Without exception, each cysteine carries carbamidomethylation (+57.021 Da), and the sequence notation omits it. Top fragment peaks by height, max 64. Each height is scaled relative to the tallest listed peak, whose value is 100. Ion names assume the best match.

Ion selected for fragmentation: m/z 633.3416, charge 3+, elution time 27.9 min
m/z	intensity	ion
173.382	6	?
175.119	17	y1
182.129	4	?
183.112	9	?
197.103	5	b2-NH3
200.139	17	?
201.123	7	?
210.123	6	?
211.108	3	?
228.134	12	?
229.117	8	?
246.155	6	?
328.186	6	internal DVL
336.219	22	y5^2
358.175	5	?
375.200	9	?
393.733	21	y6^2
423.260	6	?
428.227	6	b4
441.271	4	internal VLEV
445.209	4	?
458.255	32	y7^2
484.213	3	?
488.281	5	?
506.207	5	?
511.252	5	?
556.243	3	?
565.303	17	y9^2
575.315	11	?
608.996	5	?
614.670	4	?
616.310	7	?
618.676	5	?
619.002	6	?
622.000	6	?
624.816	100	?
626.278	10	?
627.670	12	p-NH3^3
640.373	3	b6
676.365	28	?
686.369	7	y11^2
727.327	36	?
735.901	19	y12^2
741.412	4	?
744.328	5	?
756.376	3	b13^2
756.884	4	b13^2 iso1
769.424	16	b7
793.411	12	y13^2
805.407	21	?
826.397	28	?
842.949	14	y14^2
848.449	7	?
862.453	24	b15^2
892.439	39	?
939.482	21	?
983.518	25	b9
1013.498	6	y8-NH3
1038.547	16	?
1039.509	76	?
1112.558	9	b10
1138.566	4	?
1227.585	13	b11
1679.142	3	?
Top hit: GRVDVLEVDEDRQVIR (firm, 99%)
PTMs: none
Formula: C79H136N26O28
Calculated mass: 1897.0017 Da
Error: +0.6 ppm
Share of listed intensity explained: 35%
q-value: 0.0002
Protein match: UvrABC system protein A (uvrA, A0A0D8FX64)
Species: Ferrimicrobium acidiphilum
Neutral mass: 1897.003 Da
Residues the ladder does not order: G1-R2, V8-D9, R12-Q13, V14-I15

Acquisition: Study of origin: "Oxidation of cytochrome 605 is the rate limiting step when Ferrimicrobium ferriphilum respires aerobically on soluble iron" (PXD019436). The sample is from Ferrimicrobium acidiphilum DSM 19497. Sample details: strain: DSM 19497; material: cells. Digested with trypsin. Fragmentation by HCD; spectra measured on Orbitrap Fusion.